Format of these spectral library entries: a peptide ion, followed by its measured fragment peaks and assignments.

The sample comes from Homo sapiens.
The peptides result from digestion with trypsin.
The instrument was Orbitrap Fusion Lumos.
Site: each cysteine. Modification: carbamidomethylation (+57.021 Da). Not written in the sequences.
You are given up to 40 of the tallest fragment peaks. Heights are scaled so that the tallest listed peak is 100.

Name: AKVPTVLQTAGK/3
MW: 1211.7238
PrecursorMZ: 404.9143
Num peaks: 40
120.0804 17
129.1019 80 y1-H2O
130.0859 16 y1-NH3
136.0754 14
147.1123 31 y1
157.1331 22
175.1184 29
186.1232 20 y2-H2O
200.1389 36 b2
204.1337 72 y2
226.1547 18
242.1488 20 internal LQ
243.6366 14 y5-H2O(2+)
256.1649 14
275.1708 51 y3
280.1656 26 internal VPT-H2O
281.1970 13 b3-H2O
289.1611 17
290.1464 13
298.1750 18 internal VPT
299.2071 33 b3
322.1859 24
376.2182 100 y4
387.1847 14
436.2537 14
454.2652 32
469.2408 15
479.2960 40 b5-H2O
480.2905 17
486.2660 34 y5-H2O
487.2512 94 y5-NH3
497.3072 58 b5
504.2762 59 y5
525.3390 14
553.3328 33
578.3636 20 b6-H2O
596.3741 61 b6
617.3589 81 y6
623.2759 18
694.3101 20
Estimated confidence: 99%